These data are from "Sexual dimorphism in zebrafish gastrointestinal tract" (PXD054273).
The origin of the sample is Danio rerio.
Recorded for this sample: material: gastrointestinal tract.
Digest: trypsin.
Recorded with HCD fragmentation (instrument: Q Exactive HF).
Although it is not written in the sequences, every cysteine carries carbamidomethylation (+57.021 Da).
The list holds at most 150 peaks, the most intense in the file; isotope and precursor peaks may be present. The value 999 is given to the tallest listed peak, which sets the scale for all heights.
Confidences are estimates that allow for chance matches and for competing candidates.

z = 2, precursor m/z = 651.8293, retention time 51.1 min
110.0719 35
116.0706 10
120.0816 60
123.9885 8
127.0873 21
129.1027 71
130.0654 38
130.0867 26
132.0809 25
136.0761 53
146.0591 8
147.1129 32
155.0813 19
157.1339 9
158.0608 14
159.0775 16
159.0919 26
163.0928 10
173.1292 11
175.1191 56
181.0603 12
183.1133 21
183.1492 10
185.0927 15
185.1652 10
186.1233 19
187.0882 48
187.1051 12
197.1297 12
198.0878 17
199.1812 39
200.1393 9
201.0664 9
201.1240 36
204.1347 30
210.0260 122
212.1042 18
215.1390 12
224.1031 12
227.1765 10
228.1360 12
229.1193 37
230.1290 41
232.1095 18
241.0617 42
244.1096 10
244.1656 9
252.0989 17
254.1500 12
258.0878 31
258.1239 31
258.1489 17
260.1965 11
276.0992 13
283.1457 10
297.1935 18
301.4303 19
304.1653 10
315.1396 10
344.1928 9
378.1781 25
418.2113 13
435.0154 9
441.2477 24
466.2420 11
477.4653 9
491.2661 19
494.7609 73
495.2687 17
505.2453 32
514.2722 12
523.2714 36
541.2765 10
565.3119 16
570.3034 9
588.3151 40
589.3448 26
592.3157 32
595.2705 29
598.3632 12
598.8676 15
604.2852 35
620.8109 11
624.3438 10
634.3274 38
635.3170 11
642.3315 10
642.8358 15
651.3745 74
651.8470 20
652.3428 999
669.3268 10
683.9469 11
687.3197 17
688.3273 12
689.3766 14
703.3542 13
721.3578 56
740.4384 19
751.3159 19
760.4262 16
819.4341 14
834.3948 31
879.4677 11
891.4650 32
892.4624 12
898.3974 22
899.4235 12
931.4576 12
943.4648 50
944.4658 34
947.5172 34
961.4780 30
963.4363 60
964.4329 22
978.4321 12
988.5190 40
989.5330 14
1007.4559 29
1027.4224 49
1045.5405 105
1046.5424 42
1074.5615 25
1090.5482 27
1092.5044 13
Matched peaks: y1 (147.1129) | y2 (204.1347) | y5 (491.2661) | y6 (592.3157) | y7 (721.3578) | y9 (891.4650) | y10 (988.5190) | y10++ (494.7609) | y11 (1045.5405) | y11++ (523.2714) | b2 (258.1239) | y1-H2O (129.1027) | y1-NH3 (130.0867) | y2-H2O (186.1233) | y2-NH3 (187.1051) | y7-H2O (703.3542) | y11-H2O++ (514.2722) | a2 (230.1290) | int(GPG) (212.1042) | imm W (159.0919) | y9 M+1 (892.4624) | y11 M+1 (1046.5424)
Plausible peptides:
  AWGPGLETGMVGK | 0.99
Formula: C58H91N15O17S | Theoretical neutral mass: 1301.6438 Da | Mass error: +0.2 ppm | Matched intensity: 19% | Cleavages seen: 8 of 12 | Measured neutral mass: 1301.644 Da | Residues whose order the peaks leave open: A1-W2, G5-L6, G9-V11